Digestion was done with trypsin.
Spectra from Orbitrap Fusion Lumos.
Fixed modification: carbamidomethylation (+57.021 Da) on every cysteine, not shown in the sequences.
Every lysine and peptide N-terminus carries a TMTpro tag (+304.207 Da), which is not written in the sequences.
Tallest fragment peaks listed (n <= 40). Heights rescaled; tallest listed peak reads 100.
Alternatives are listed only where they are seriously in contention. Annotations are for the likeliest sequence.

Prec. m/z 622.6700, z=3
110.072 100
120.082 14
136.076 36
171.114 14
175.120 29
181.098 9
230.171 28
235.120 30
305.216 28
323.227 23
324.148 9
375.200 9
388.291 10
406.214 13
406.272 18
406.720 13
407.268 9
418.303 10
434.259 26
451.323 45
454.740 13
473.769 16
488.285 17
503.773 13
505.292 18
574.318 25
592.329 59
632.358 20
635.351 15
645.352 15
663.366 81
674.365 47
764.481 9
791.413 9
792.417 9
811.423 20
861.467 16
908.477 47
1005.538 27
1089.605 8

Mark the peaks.
- 175.120: y1 +R
- 375.200: y3 +AE
- 488.285: y4 +L
- 674.365: y5 +W
- 811.423: y6 +H
- 406.214: y6++
- 908.477: y7 +P
- 454.740: y7++
- 1005.538: y8 +P
- 434.259: b1 +E
- 505.292: b2 +A
- 592.329: b3 +S
- 663.366: b4 +A
- 861.467: b6 +PT
- 574.318: b3-H2O
- 645.352: b4-H2O
- 235.120: int(PH)
- 324.148: int(HW)
- 110.072: immonium H
- 305.216: tag ion

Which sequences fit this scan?
EASAPTPPHWLAER (firm)

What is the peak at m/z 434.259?
The ion at m/z 434.259 is b1, corresponding to the first residue (E), charge 1+.

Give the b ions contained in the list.
b1, b2, b3, b4 and b6.